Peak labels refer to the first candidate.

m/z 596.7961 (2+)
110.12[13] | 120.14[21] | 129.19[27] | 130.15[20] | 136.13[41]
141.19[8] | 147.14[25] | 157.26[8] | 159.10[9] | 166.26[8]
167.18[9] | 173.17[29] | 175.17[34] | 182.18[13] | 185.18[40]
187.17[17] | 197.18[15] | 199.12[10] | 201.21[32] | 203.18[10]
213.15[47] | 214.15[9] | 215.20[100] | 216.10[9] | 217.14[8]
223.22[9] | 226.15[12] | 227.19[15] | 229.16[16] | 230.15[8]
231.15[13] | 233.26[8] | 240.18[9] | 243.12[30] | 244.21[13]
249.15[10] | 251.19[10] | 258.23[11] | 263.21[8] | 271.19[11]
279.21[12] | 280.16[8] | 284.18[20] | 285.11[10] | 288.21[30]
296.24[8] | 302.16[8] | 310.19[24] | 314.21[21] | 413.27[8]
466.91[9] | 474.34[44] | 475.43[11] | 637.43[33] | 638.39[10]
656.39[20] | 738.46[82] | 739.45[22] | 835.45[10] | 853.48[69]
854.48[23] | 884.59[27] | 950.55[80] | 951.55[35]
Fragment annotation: 136.13 -> Imm-Y, 157.26 -> y1-H2O, 175.17 -> y1, 215.20 -> a2, 243.12 -> b2, 288.21 -> y2, 474.34 -> y4, 475.43 -> y4 iso1, 637.43 -> y5, 638.39 -> y5 iso1, 738.46 -> y6, 739.45 -> y6 iso1, 835.45 -> y7-H2O, 853.48 -> y7, 854.48 -> y7 iso1, 950.55 -> y8, 951.55 -> y8 iso1
First choice: LEPDTYGELR
Match confidence: 0.99
Modifications: none | Molecular formula: C52H81N13O19 | Calculated monoisotopic mass: 1191.5772 Da | Precursor error: +0.4 ppm | Explained intensity: 48% | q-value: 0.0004 | Residues the ladder does not order: L1-E2, G7-E8

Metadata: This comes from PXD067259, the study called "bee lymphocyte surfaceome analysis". Species: Apis mellifera. Experimental condition: material: hemocytes; extract: cell-surface tryptic shaving peptides. Digest: trypsin. Mass spectrometer Orbitrap Exploris 240, fragmentation HCD. Fragments were measured at unit resolution, so match them within 0.5 m/z.